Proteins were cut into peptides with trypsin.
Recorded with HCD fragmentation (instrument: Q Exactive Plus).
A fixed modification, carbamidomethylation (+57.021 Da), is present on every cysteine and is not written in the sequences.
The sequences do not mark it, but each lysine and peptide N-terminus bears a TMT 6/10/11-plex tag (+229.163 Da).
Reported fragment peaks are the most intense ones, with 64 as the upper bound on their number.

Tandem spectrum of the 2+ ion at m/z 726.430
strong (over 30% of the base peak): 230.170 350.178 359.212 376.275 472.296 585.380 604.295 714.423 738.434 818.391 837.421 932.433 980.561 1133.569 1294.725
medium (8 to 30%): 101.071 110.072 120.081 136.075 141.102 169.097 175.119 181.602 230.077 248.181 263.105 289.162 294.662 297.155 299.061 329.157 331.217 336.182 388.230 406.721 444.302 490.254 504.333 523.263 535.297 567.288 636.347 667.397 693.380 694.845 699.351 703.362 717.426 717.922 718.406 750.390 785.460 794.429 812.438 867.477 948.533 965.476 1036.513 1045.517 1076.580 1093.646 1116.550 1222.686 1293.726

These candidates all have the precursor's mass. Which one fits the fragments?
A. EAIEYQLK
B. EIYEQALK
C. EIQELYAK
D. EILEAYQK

Candidate D, EILEAYQK. Ion matches (b and y): 4 for A, 6 for B, 6 for C and 13 for D.

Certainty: 99%
Fragment assignments:
376.275,y1
504.333,y2
667.397,y3
738.434,y4
867.477,y5
980.561,y6
1093.646,y7
359.212,b1
472.296,b2
585.380,b3
714.423,b4
785.460,b5
1076.580,b7
331.217,a1
444.302,a2
717.426,p-H2O^2+
717.922,p-NH3^2+
101.071,immonium Q
136.075,immonium Y
230.170,whole tag
Likely interfering peptide: EMNVDNLPAQSNTFVNR (3+, m/z 726.70): y1 175.119, y2 289.162, y3 388.230, b2 490.254, y4 535.297, b3 604.295, y5 636.347, b4 703.362, y6 750.390, b5 818.391, y7 837.421, b6 932.433, y8 965.476, y9 1036.513, b7 1045.517, y10 1133.569